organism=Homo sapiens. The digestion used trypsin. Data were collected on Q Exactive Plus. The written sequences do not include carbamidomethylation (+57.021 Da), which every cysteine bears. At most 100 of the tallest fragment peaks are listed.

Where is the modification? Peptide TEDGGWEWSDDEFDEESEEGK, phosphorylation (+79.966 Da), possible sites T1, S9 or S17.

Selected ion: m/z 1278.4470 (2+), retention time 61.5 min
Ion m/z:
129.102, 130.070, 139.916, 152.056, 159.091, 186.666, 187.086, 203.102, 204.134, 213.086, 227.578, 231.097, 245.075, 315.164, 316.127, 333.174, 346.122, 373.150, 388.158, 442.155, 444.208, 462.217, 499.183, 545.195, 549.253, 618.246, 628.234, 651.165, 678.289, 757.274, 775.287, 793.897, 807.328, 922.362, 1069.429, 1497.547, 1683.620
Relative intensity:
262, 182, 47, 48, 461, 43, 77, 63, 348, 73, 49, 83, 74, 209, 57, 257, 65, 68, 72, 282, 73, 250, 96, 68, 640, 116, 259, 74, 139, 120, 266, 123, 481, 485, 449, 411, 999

The modification is on S9: TEDGGWEWS(ph)DDEFDEESEEGK. What is seen for b2 at 231.097, b3 at 346.122 and b7 at 775.287 fits S9 and does not fit T1. Fits S9, not S17: y5 at 549.253, y7 at 807.328 and y8 at 922.362.

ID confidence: confident
Ion assignments: y1-H2O 129.102, immonium W 159.091, a2 203.102, y2 204.134, b2-H2O 213.086, b2 231.097, internal ED 245.075, y3-H2O 315.164, internal WE 316.127, y3 333.174, b3 346.122, internal GWE 373.150, b5-H2O 442.155, y4-H2O 444.208, y4 462.217, y5 549.253, b6-H2O 628.234, y6 678.289, b7-H2O 757.274, b7 775.287, y7 807.328, y8 922.362, y9 1069.429, y13-H3PO4 1497.547, y14-H3PO4 1683.620